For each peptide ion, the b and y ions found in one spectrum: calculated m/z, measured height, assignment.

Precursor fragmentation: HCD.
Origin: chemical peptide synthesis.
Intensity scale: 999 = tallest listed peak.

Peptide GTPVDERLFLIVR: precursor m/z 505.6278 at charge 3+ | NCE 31
159.076 100 b2
175.119 50 y1
274.187 20 y2
387.271 30 y3
458.808 40 y7 2+
500.355 40 y4
523.329 440 y8 2+
580.843 539 y9 2+
630.377 430 y10 2+
647.424 20 y5
670.882 20 b12 2+
678.904 999 y11 2+
760.508 10 y6

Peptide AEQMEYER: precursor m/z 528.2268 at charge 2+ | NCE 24
175.119 110 y1
201.087 599 b2
298.637 10 y4 2+
304.162 150 y2
329.146 400 b3
364.158 30 y5 2+
428.187 480 y6 2+
460.186 50 b4
467.225 450 y3
492.708 70 y7 2+
589.229 40 b5
596.267 609 y4
727.308 999 y5
855.367 879 y6
984.409 20 y7

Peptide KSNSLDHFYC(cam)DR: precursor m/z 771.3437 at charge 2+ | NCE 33
175.119 470 y1
450.177 170 y3
606.759 100 y9 2+
613.240 290 y4
645.320 210 b6
663.780 210 y10 2+
707.296 500 y11 2+
760.308 370 y5
897.367 999 y6
929.448 120 b8
1012.394 619 y7
1212.510 260 y9
1326.553 170 y10
1367.568 150 b11
1413.585 230 y11

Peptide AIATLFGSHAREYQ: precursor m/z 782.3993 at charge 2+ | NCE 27
147.076 90 y1
185.128 280 b2
256.166 190 b3
310.140 60 y2
357.213 390 b4
439.182 20 y3
470.297 140 b5
474.220 30 y8 2+
547.754 210 y9 2+
563.312 30 b11 2+
595.283 130 y4
604.296 160 y10 2+
617.366 30 b6
627.833 220 b12 2+
654.820 390 y11 2+
666.321 200 y5
674.387 20 b7
690.339 629 y12 2+
709.365 390 b13 2+
746.881 50 y13 2+
761.419 30 b8
803.379 230 y6
890.411 200 y7
898.478 60 b9
947.433 859 y8
969.515 60 b10
1094.501 999 y9
1125.616 50 b11
1207.585 290 y10
1254.659 50 b12
1308.633 170 y11
1379.670 180 y12
1417.722 40 b13

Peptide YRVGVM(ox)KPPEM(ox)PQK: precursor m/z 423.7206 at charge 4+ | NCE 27
147.113 180 y1
186.616 40 y3 2+
210.124 20 b3 2+
238.634 60 b4 2+
275.171 70 y2
284.158 20 b7 3+
288.169 30 b5 2+
316.509 20 b8 3+
320.172 220 b2
361.686 30 b6 2+
372.224 470 y3
391.874 40 b10 3+
406.207 80 y10 3+
419.240 60 b3
421.707 250 y7 2+
458.237 20 y12 3+
473.237 20 b12 3+
474.260 110 b8 2+
476.262 999 b4
485.755 170 y8 2+
510.271 160 y13 3+
519.260 110 y4
522.787 60 b9 2+
559.273 370 y9 2+
575.330 300 b5
587.308 440 b10 2+
608.807 30 y10 2+
637.318 20 y11 2+
648.302 20 y5
660.826 70 b11 2+
722.365 70 b6
745.355 110 y6
842.408 579 y7

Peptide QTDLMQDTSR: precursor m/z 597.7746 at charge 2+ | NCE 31
175.119 90 y1
230.114 110 b2
262.151 80 y2
345.140 70 b3
363.199 320 y3
369.166 50 y6 2+
458.225 40 b4
478.226 450 y4
589.265 589 b5
606.284 969 y5
737.325 999 y6
850.409 260 y7
965.436 579 y8
1066.483 170 y9

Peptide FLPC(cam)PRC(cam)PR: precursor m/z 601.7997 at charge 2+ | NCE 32
175.119 120 y1
261.160 140 b2
272.172 80 y2
343.182 80 y5 2+
432.202 50 y3
471.723 999 y7 2+
528.266 140 y8 2+
685.356 40 y5
771.397 20 b6
845.387 20 y6
931.428 20 b7
942.440 220 y7

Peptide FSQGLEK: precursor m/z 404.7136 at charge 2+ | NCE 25
147.113 70 y1
235.108 190 b2
276.155 60 y2
287.663 20 y5 2+
331.179 20 y6 2+
389.239 20 y3
420.188 10 b4
446.261 250 y4
574.320 380 y5
661.352 999 y6

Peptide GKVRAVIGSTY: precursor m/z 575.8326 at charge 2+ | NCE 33
182.081 999 y1
186.124 80 b2
283.129 549 y2
362.745 70 b7 2+
391.256 60 b8 2+
434.772 90 b9 2+
441.293 110 b4
485.296 80 b10 2+
611.399 350 b6
724.483 519 b7
781.504 440 b8
866.473 70 y8
868.536 440 b9
965.541 90 y9
969.584 190 b10

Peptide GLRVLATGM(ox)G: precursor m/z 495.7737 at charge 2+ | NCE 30
171.113 30 b2
223.075 400 y2
280.096 240 y3
327.214 110 b3
356.229 10 b7 2+
381.144 150 y4
384.740 110 b8 2+
426.282 80 b4
452.181 80 y5
458.258 40 b9 2+
539.366 360 b5
610.404 490 b6
711.451 350 b7
768.473 999 b8
820.435 30 y8